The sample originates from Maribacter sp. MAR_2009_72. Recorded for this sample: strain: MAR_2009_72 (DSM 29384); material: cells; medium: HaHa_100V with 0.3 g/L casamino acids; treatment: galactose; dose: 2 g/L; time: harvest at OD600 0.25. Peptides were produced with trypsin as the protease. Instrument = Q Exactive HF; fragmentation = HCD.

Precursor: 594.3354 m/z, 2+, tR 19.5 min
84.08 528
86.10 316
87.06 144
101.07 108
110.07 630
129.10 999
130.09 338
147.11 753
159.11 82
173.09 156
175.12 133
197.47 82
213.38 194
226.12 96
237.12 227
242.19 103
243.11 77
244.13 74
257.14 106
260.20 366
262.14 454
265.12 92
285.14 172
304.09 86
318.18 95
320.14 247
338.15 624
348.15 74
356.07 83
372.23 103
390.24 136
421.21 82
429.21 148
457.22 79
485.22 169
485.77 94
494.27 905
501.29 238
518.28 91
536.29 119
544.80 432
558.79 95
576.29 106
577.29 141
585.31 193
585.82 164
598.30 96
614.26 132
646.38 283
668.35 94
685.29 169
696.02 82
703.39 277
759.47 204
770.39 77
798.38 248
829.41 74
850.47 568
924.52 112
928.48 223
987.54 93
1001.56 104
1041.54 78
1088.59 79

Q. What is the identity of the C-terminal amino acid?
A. Lysine [K].

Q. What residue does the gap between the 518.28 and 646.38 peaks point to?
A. The spacing of 128.10 matches lysine (K), whose residue mass is 128.09.

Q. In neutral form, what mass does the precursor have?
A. 1186.656 Da, obtained as 2 × (m/z − 1.00728).

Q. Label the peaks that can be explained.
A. 129.10 [y1-H2O], 147.11 [y1], 84.08 [imm K-NH3], 544.80 [y9 2+], 260.20 [y2], 130.09 [y1-NH3], 86.10 [imm L/I], 646.38 [y5], 501.29 [y8 2+], 928.48 [b8], 759.47 [y6], 585.82 [parent-NH3 2+], 429.21 [b4], 87.06 [imm N], 536.29 [y9-NH3 2+], 101.07 [imm Q], 1001.56 [y8], 242.19 [y2-H2O], 518.28 [y4], 159.11 [a2], 1088.59 [y9], 1041.54 [b9]

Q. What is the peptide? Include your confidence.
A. VSNQIKEEIK
Est. probability: 99%
Other possibilities: none found

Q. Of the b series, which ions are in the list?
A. b4, b8 and b9.

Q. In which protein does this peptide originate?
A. Bifunctional protein FolD (folD, A0A1H4NEN8, Maribacter dokdonensis), residues 9 to 18.

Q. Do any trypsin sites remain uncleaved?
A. 1, located after K6.

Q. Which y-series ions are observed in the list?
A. y1, y2, y4, y5, y6, y8 and y9.